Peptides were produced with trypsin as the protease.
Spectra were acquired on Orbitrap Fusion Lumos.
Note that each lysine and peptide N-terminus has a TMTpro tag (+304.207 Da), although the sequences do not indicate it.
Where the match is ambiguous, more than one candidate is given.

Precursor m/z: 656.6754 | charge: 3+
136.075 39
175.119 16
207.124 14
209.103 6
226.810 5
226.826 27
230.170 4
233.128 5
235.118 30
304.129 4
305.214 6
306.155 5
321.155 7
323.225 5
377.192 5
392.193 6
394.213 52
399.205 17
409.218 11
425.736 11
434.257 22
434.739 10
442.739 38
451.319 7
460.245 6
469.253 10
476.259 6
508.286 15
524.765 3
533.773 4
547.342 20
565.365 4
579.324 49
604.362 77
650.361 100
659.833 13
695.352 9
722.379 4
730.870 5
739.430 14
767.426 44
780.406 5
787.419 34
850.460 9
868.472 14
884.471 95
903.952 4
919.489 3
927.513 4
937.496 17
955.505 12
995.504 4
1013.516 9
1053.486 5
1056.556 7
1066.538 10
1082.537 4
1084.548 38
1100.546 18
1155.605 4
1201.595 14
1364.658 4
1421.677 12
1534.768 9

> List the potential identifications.
ELGYTSEPHAAVAYR
How sure: 0.99

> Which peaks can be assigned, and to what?
175.119 y1 +R; 409.218 y3 +AY; 508.286 y4 +V; 579.324 y5 +A; 650.361 y6 +A; 787.419 y7 +H; 394.213 y7++; 884.471 y8 +P; 442.739 y8++; 1013.516 y9 +E; 1100.546 y10 +S; 1201.595 y11 +T; 1364.658 y12 +Y; 1421.677 y13 +G; 1534.768 y14 +L; 434.257 b1 +E; 547.342 b2 +L; 604.362 b3 +G; 767.426 b4 +Y; 868.472 b5 +T; 955.505 b6 +S; 1084.548 b7 +E; 659.833 b9++ +PH; 695.352 b10++ +A; 730.870 b11++ +A; 780.406 b12++ +V; 321.155 y2-NH3; 392.193 y3-NH3; 995.504 y9-H2O; 1082.537 y10-H2O; 850.460 b5-H2O; 937.496 b6-H2O; 1066.538 b7-H2O; 739.430 a4; 927.513 a6; 1056.556 a7; 207.124 internal PH-CO; 209.103 internal HA; 235.118 internal PH; 306.155 internal PHA; 377.192 internal PHAA; 476.259 internal PHAAV; 136.075 immonium Y; 305.214 intact tag

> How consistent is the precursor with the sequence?
Calculation gives m/z 656.6764, hence an error of -1.5 ppm.